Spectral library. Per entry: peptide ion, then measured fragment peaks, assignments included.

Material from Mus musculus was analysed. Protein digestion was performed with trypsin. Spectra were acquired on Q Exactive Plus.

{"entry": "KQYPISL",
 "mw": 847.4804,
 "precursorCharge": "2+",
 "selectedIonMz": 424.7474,
 "peaks": [[60.04, 261, "immonium S"], [61.01, 15], [69.07, 16], [70.07, 579, "immonium P"], [72.08, 90], [74.06, 21], [84.04, 68, "immonium Q-17"], [84.08, 348, "immonium K-17"], [86.10, 999, "immonium L/I"], [87.06, 17], [101.07, 24, "immonium Q"], [101.11, 15, "a1"], [104.05, 49], [120.08, 121], [129.10, 116], [130.09, 19], [132.09, 16], [132.10, 441, "y1"], [133.06, 43], [136.08, 109, "immonium Y"], [147.11, 19], [169.13, 14], [173.13, 164], [175.12, 49], [181.13, 43], [183.11, 15], [183.15, 105, "int. PI-28"], [197.13, 39], [199.05, 14], [201.12, 107, "y2-18"], [211.14, 69, "int. PI"], [213.09, 70], [219.13, 528, "y2"], [230.11, 163], [239.15, 17, "b2-18"], [240.13, 24, "b2-17"], [243.13, 14], [247.11, 15], [247.14, 44], [257.16, 35, "b2"], [259.14, 19, "b4^2"], [261.12, 48, "int. YP"], [264.13, 17, "int. QY-28"], [265.12, 22], [292.13, 35, "int. QY"], [293.11, 90], [298.17, 44, "int. PIS"], [301.69, 22], [351.18, 58], [389.18, 15, "int. QYP"], [402.21, 80, "b3-18"], [403.20, 22, "b3-17"], [406.20, 49], [420.22, 222, "b3"], [429.27, 18, "y4"], [457.28, 15], [461.24, 16, "int. YPIS"], [467.30, 18], [507.25, 16], [517.28, 116, "b4"], [519.33, 14], [612.34, 16], [630.36, 108, "b5"], [717.39, 21, "b6"]]}
Reliability: fairly confident, 95%